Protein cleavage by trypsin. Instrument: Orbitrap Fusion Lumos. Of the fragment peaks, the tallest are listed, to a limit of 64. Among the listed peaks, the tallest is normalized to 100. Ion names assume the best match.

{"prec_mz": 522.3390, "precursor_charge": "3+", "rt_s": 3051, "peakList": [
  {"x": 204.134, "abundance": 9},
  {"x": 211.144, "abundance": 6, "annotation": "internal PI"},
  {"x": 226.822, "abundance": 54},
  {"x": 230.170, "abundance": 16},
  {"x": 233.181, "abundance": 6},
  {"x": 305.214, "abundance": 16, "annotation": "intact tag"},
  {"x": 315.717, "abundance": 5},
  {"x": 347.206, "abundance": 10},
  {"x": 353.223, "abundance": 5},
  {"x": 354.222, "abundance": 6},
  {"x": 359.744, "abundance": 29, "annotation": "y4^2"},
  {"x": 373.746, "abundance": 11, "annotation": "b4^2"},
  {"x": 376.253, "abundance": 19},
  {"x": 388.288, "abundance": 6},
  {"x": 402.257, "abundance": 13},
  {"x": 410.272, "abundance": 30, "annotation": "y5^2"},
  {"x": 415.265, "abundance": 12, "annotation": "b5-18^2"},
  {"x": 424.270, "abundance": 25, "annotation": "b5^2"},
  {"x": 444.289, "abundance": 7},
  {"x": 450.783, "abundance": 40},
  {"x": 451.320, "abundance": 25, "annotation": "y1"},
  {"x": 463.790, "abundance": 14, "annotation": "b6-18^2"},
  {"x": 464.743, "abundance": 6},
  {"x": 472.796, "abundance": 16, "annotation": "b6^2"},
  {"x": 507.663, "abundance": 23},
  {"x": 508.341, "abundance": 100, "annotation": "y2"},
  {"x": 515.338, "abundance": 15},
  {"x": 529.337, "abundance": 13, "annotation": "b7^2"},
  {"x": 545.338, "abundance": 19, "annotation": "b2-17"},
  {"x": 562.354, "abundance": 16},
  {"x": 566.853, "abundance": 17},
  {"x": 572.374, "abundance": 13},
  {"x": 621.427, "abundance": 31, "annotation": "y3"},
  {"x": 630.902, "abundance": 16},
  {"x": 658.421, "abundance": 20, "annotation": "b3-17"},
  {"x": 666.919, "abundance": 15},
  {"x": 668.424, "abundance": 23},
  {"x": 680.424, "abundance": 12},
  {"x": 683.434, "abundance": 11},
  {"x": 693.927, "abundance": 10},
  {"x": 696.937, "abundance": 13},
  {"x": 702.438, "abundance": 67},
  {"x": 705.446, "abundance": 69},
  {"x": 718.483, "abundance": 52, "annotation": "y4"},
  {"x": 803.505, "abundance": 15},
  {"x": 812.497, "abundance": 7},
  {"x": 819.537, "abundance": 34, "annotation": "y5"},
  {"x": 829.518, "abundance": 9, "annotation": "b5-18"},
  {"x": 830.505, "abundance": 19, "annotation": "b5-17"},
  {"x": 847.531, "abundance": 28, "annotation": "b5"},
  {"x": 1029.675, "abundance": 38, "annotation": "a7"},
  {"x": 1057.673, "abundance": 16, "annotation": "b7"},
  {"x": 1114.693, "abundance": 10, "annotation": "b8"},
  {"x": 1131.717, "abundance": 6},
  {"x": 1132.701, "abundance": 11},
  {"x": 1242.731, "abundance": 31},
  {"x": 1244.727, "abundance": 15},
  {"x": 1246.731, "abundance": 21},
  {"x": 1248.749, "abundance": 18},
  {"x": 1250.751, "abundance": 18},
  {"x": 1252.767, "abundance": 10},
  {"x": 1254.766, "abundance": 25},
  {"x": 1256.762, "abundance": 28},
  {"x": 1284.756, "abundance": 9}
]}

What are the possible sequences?
1. (tmtpro)-RTLATPIGK(tmtpro) [99%]

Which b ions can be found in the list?
b4, b5, b6, b7 and b8.

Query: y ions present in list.
y1, y2, y3, y4 and y5.